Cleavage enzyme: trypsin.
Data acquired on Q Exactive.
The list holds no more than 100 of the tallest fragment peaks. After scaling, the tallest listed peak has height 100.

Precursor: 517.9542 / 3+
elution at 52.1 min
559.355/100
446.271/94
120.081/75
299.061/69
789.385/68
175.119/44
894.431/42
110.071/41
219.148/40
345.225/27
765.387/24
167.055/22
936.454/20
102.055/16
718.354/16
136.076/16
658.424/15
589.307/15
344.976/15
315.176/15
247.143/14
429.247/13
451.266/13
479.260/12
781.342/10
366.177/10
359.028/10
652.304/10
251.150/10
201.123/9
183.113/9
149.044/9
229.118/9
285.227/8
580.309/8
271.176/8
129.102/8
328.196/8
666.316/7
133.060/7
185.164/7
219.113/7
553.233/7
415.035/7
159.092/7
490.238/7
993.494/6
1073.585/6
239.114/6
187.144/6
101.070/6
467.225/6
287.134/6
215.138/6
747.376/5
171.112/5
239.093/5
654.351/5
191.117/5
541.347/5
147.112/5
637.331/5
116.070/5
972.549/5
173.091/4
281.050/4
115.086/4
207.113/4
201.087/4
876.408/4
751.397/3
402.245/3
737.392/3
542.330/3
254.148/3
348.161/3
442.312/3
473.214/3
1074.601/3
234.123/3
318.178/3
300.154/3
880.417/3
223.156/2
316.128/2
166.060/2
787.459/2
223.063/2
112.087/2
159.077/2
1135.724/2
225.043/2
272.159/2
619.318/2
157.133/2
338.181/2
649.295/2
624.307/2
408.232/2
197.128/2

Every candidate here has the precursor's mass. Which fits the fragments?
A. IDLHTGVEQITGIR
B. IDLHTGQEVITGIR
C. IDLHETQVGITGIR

IDLHTGQEVITGIR, listed as B. The counts of b and y ions that match are 11 for A, 15 for B and 8 for C.

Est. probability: 99%
Assigned peaks:
mz,ion
101.070,imm(Q)
102.055,imm(E)
110.071,imm(H)
112.087,imm(R-NH3)
159.077,int(TG)
171.112,int(GI)
175.119,y1
187.144,int(IT-CO)
197.128,int(IT-H2O)
201.123,a2
215.138,int(IT)
223.156,int(LH-CO)
229.118,b2
239.114,int(HT)
251.150,int(LH)
254.148,int(ITG-H2O)
271.176,y2-NH3
272.159,int(ITG)
287.134,int(TGQ)
328.196,y3-NH3
345.225,y3
366.177,int(DLH)
429.247,y4-NH3
446.271,y4
451.266,a4
467.225,int(DLHT)
479.260,b4
541.347,y5-H2O
542.330,y5-NH3
559.355,y5
580.309,b5
619.318,b6-H2O
637.331,b6
658.424,y6
737.392,a7
747.376,b7-H2O
765.387,b7
787.459,y7
894.431,b8
972.549,y9
993.494,b9
1073.585,y10
Likely also present: VFAEVWER (2+), giving b2 247.143, b3 318.178, y3 490.238, y4 589.307, y5 718.354, y6 789.385, y7 936.454